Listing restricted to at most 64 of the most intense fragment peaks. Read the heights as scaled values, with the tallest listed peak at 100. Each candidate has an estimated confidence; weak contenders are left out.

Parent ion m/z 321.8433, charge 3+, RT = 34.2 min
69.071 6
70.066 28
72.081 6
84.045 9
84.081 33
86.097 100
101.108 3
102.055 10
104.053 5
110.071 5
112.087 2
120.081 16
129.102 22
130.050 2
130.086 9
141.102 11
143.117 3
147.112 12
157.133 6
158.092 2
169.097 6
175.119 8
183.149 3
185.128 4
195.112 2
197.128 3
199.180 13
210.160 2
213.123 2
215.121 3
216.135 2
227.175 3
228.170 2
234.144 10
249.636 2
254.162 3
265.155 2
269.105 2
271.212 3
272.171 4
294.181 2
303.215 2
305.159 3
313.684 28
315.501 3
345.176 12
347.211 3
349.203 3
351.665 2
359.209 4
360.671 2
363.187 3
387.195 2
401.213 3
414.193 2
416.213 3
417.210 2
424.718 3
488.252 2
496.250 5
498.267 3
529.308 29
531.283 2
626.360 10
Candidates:
* KVMELESK [99%]
Modified residues: none
Formula: C41H74N10O14S
Error: -2.7 ppm
Intensity explained: 49%
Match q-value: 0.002
Organism: Mus musculus
Residues whose order the peaks leave open: K1-V2
Explained peaks:
72.081	imm V
84.045	imm E-18
84.081	imm K-17
86.097	imm L/I
101.108	a1
102.055	imm E
104.053	imm M
129.102	y1-18
130.086	y1-17
147.112	y1
210.160	b2-18
216.135	y2-18
228.170	b2
234.144	y2
345.176	y3-18
359.209	b3
363.187	y3
488.252	b4

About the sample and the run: The biological material was derived from Mus musculus. The sample: material: whole brain lysate immunoprecipitate; treatment: anti-Gαo IP, GDP; dose: 100 µM nucleotide; extract: gel plug in-gel tryptic digest. Enzymatic digestion was performed using trypsin. Acquisition was done on Q Exactive Plus.